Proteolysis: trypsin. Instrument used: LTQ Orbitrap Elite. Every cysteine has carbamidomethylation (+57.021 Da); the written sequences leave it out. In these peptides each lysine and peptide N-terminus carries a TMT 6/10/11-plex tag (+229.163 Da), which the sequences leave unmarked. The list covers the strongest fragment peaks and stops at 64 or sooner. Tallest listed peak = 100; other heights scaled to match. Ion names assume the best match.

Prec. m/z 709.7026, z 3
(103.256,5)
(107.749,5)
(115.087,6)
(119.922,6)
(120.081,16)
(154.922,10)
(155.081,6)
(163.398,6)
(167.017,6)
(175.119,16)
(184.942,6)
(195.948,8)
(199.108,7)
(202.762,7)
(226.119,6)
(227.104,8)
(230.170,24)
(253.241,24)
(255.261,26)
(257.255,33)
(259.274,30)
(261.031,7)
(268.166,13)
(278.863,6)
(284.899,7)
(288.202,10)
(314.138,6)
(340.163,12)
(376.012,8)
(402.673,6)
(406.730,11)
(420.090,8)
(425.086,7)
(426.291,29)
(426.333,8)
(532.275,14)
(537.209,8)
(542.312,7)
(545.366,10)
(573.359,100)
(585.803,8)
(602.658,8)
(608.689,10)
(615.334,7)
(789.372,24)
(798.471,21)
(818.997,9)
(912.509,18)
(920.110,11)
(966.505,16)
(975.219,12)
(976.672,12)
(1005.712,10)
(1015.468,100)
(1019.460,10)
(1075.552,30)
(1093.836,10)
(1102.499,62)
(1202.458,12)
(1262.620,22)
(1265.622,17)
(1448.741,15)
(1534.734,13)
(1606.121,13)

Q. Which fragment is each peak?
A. {"175.12": "y1 +R", "288.20": "y2 +L", "532.28": "y4 +DE", "789.37": "y6 +QE", "1015.47": "y8 +PE", "1102.50": "y9 +S", "426.29": "b2 +PV", "573.36": "b3 +F", "798.47": "b5 +PQ", "912.51": "b6 +N", "545.37": "a3", "199.11": "internal-PE-CO", "226.12": "internal-PQ", "227.10": "internal-PE", "340.16": "internal-PQN", "120.08": "immonium F", "230.17": "cleaved tag"}

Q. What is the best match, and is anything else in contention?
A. PVFPQNLSPEQEDELR - 0.99

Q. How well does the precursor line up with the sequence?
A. The theoretical m/z is 709.7022, which gives an error of +0.6 ppm.

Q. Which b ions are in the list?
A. b2, b3, b5 and b6.

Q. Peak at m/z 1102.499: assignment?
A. m/z 1102.499 is assigned as y9, that is, the last 9 residues (SPEQEDELR), charge 1+.

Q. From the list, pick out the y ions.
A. y1, y2, y4, y6, y8 and y9.